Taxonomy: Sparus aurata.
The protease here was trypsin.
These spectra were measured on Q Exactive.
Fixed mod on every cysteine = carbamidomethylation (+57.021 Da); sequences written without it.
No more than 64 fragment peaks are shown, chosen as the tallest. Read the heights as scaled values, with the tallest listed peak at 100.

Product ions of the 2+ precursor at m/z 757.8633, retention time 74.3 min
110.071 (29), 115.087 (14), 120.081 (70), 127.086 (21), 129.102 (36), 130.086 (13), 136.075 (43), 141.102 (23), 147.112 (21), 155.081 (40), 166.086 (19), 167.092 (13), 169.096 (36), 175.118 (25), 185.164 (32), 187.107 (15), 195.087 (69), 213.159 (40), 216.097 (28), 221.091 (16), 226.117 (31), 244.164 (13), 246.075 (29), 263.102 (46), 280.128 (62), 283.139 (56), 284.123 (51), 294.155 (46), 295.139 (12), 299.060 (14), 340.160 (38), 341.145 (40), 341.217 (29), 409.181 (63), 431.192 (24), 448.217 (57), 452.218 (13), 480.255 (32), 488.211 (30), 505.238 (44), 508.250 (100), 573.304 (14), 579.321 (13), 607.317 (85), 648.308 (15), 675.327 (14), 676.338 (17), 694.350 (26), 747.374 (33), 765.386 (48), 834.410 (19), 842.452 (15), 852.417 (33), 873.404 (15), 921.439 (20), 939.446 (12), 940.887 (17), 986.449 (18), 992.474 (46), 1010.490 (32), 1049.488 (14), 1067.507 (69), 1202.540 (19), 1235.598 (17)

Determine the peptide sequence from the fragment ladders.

The neutral mass is 1513.712 Da for the 2+ precursor at m/z 757.8633.

For the y series, read from the C-terminus and start from water plus a proton (19.018):
y1 166.086: +147.068 = F
y2 280.128: +114.042 = N
y4 448.217: +168.089 = possibly A + P (order not shown)
y5 505.238: +57.021 = G
The whole peptide (MH+) lies 1009.48 above the last y ion, matching unidentified residues

We read the b series from the N-terminus, starting from a proton (1.007):
b2 195.087: +194.080 = possibly G + H (order not shown)
b3 294.155: +99.068 = V
b4 409.181: +115.026 = D
b5 508.250: +99.069 = V
b6 607.317: +99.067 = V
b7 694.350: +87.033 = S
b8 765.386: +71.036 = A
b9 852.417: +87.031 = S
b10 939.446: +87.029 = S
b11 1010.490: +71.044 = A
b12 1067.507: +57.017 = G
b14 1235.598: +168.091 = possibly A + P (order not shown)
Delta mass, final b ion to full peptide (MH+ minus water): 261.11 = possibly F + N (order not shown)

Putting the steps together: <gap 194.080>VDVVSASSAG<gap 168.091>NF. This is not a full sequence.

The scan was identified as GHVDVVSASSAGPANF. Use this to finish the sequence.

The gap of 194.080 is GH, calculated 194.080.
The gap of 168.091 is PA, calculated 168.090.
Whole peptide: calculated 1513.716 Da, measured 1513.712.

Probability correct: 99%
Ion assignments:
b5 508.250
b6 607.317
F immonium 120.081
b2 195.087
b12 1067.507
b4 409.181
y2 280.128
y4 448.217
int. PAN 283.139
b8 765.386
y2-NH3 263.102
b3 294.155
b11-H2O 992.474
y5 505.238
int. GP 155.081
int. GPAN 340.160
int. PA 169.096
b9 852.417
b8-H2O 747.374
a5 480.255
b11 1010.490
int. AGP 226.117
y5-NH3 488.211
H immonium 110.071
int. SAG 216.097
b7 694.350
y4-NH3 431.192
int. PA-CO 141.102
int. GP-CO 127.086
b10-H2O 921.439
y1 166.086
b9-H2O 834.410
b14 1235.598
b7-H2O 676.338
int. VS 187.107
b15²⁺ 675.327
b12-H2O 1049.488
a6 579.321
a2 167.092
b10 939.446